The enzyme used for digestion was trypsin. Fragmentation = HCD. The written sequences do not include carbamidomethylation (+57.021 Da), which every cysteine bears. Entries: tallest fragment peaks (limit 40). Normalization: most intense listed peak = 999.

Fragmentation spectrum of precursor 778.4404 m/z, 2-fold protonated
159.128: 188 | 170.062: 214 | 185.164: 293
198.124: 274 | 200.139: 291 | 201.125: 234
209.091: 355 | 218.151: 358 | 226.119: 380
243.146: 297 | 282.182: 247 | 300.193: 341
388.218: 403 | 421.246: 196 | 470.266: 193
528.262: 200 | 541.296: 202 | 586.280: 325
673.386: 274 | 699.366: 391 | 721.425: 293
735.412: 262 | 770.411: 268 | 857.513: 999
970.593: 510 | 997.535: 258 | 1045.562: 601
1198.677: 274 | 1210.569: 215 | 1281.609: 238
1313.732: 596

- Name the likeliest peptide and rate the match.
  NKDDLIAIENIVAK
Probability: 99%

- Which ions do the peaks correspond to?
  y2-H2O at 200.14, y2-NH3 at 201.13, y2 at 218.15, b2-NH3 at 226.12, b2 at 243.15, y3-NH3 at 300.19, b5 at 586.28, y6 at 673.39, b6 at 699.37, y13^2 at 721.43, b7 at 770.41, y8 at 857.51, y9 at 970.59, y12 at 1313.73

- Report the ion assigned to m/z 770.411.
  At m/z 770.411: b7, corresponding to the first 7 residues (NKDDLIA), charge 1+.

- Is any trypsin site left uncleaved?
  1 in total, after K2.

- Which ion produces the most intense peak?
  m/z 857.513: y8, the last 8 residues (AIENIVAK), charge 1+.

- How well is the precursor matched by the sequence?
  The calculated m/z comes out at 778.4381, for an error of +2.9 ppm.